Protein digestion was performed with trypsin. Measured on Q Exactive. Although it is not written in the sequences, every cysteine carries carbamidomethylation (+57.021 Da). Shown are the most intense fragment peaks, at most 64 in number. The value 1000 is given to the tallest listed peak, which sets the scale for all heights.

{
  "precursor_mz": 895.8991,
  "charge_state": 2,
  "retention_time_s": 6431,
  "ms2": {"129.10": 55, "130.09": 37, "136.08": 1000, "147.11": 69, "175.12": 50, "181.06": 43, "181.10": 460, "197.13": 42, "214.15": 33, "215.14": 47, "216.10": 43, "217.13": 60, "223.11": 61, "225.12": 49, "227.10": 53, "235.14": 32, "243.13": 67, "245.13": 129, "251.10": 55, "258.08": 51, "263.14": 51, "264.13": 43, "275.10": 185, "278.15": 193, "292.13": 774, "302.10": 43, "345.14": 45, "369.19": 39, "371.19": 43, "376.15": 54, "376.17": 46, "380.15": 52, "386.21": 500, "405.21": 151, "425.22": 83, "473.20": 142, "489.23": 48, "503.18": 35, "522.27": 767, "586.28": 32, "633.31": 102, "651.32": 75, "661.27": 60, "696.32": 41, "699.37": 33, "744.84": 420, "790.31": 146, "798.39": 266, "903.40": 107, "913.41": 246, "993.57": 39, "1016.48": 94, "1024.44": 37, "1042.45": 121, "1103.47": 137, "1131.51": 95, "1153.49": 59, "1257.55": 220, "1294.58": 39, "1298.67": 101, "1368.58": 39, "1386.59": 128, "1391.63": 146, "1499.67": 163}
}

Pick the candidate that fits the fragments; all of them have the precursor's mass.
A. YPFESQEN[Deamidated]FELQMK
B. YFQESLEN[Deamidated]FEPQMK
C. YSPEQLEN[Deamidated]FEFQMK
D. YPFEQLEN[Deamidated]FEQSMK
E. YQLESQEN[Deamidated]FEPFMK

YQLESQEN[Deamidated]FEPFMK, candidate E.

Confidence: 0.99
Ion assignments: y1-H2O 129.10 | y1-NH3 130.09 | Y immonium 136.08 | y1 147.11 | int LE-CO 215.14 | int SQ 216.10 | int PF-CO 217.13 | int LE-H2O 225.12 | int EP 227.10 | int LE 243.13 | int PF 245.13 | a2 264.13 | b2-NH3 275.10 | y2 278.15 | b2 292.13 | int ESQ 345.14 | int QLE 371.19 | int PFM 376.17 | b3 405.21 | y3 425.22 | y4 522.27 | y5-H2O 633.31 | y5 651.32 | y6 798.39 | y7 913.41 | y8-H2O 1024.44 | y8 1042.45 | y9-NH3 1153.49 | y10 1257.55 | y11-H2O 1368.58 | y11 1386.59 | y12 1499.67